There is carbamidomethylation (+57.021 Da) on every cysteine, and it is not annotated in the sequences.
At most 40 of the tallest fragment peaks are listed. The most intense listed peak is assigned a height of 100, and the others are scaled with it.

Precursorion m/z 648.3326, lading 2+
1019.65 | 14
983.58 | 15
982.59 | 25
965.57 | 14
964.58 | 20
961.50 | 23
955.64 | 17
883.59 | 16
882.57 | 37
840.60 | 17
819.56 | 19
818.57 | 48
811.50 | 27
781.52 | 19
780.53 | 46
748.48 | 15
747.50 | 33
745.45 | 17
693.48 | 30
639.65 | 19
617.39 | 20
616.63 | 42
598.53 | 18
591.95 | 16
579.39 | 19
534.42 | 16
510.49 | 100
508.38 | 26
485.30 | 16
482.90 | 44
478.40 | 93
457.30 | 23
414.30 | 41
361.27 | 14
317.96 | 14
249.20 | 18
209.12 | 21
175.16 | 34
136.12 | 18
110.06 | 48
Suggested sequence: LYHANVLYM[Oxidation]R
Confidence: confident, 99%
Modified residues: oxidation on M9; Elemental formula: C59H90N16O15S; Precursor error: +1.1 ppm; Share of listed intensity explained: 40%; Cleavages seen: 5 of 9; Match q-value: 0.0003; Taxon: Toxoplasma gondii; Order not fixed by the main ion series: A4-V6, L7-M9
Fragment annotation:
110.06: imm. H
136.12: imm. Y
175.16: y1
249.20: a2
414.30: b3
457.30: a4
485.30: y3 or b4
510.49: y8++
591.95: y9++
598.53: y4
639.65: precursor-H2O++
811.50: y6 or b7
882.57: y7
883.59: y7 iso1
1019.65: y8

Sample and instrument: Sample: Toxoplasma gondii. Cleavage enzyme: trypsin. Recorded on Orbitrap Eclipse. Expect fragment mass errors of up to 0.5 m/z.